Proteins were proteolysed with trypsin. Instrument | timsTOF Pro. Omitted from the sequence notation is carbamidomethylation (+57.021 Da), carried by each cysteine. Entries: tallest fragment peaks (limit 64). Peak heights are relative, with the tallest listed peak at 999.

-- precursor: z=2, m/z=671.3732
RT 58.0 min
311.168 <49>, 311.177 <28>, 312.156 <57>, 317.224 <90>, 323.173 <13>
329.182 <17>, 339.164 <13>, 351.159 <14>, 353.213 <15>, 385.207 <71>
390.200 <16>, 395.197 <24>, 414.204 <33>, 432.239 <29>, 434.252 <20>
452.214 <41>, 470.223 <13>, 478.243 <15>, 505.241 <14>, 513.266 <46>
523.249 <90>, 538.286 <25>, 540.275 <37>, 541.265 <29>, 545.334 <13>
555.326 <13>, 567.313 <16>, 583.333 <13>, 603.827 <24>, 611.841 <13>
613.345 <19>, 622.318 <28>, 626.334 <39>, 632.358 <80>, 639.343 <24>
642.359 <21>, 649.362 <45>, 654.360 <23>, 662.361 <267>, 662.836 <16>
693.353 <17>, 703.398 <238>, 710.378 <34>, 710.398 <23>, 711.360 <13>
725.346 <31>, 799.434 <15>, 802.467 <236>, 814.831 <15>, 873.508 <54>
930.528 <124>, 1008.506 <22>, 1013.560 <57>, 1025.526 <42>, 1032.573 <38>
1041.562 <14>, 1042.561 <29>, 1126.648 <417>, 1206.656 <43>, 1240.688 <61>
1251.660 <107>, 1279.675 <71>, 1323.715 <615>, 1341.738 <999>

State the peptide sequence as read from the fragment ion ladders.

Precursor m/z 671.3732 at 2+ works out to 1340.732 Da neutral mass.

From a start of water plus a proton (19.018), the y ions read from the C-terminal end:
y ion 317.224: +298.206 = a gap, not read here
y ion 432.239: +115.015 = D
y ion 545.334: +113.095 = L/I
y ion 632.358: +87.024 = S
y ion 703.398: +71.040 = A
y ion 802.467: +99.069 = V
y ion 873.508: +71.041 = A
y ion 930.528: +57.020 = G
y ion 1013.560: +83.032 = T(-18.01)
y ion 1126.648: +113.088 = L/I
y ion 1240.688: +114.040 = N
Difference between MH+ and the last y ion: 101.05 = T

b ions read from the N-terminal end; the starting point is a proton (1.007):
b ion 329.182: +328.175 = a gap, not read here
b ion 540.275: +211.093 = a gap that could be N + P
b ion 639.343: +99.068 = V
b ion 710.378: +71.035 = A
b ion 1025.526: +315.148 = a gap, not read here
Difference between MH+ less water and the last b ion: 298.20 = a gap, not read here

Reading, N- to C-terminus: TNLT(-h2o)GAVASLD{298.206} (unresolved stretches are given as masses). Any L could be I.

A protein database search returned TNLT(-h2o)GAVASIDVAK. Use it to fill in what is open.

VAK accounts for the 298.206 gap (calc. 298.200).
Its calculated mass is 1340.730 Da, and the precursor gives 1340.732.

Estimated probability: 0.90
Annotated peaks:
311.17 b3-H2O
312.16 b3-NH3
317.22 y3
329.18 b3
395.20 b4-NH3
432.24 y4
452.21 b5-NH3
523.25 b6-NH3
540.28 b6
545.33 y5
611.84 y13-H2O++
622.32 b7-NH3
632.36 y6
639.34 b7
662.36 precursor-H2O++
693.35 b8-NH3
703.40 y7
710.38 b8
802.47 y8
873.51 y9
930.53 y10
1008.51 b11-NH3
1013.56 y11
1025.53 b11
1126.65 y12
1240.69 y13
1341.74 precursor